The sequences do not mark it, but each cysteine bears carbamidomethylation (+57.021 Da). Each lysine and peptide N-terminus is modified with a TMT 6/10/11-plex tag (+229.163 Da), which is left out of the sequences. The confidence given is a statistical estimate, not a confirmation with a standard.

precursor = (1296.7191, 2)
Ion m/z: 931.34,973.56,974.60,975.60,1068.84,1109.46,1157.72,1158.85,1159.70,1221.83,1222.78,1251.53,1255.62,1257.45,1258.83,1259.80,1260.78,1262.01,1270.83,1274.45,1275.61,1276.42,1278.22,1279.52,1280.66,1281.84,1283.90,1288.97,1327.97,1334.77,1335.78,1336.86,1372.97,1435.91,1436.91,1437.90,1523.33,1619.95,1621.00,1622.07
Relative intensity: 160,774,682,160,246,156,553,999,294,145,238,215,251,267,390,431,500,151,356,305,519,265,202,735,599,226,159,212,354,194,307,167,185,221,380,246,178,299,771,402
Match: FTPSPVDFTITPETLQNVK 90%
Mods: only the fixed ones
Monoisotopic mass: 2591.4253 Da
Mass error: -0.6 ppm
Explained intensity: 19%
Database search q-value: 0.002
Protein: Vacuolar protein sorting-associated protein 26C (VPS26C, O14972)
Protein positions: 150-168
Observed mass: 2591.424 Da
Labelled peaks:
m/z 1157.72: y8
m/z 1258.83: y9
m/z 1619.95: y12
m/z 973.56: b7
m/z 1221.83: b9
m/z 1334.77: b10
m/z 1435.91: b11

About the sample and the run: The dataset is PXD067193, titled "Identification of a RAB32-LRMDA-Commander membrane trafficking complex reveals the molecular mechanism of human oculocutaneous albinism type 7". Species of origin: Homo sapiens. The study identifies LRMDA as a Commander (Retriever) binding protein that links Commander to RAB32, and tests its role in melanosome biogenesis and oculocutaneous albinism type 7. GFP-trap interactomes of GFP-LRMDA (wild type and point mutants) versus GFP in RPE1-hTERT cells, and of GFP-VPS26C in MNT1 melanocytes, were quantified with TMT multiplexed proteomics. Recorded for this sample: material: GFP-trap pulldown from cultured cells; treatment: GFP-trap pull-down; method: TMT 10plex, high-pH fractionated, SPS-MS3, Proteome Discoverer result file. Protein digestion was performed with trypsin. MS2 fragmentation method: CID. The fragment scans are low resolution (about ±0.5 m/z).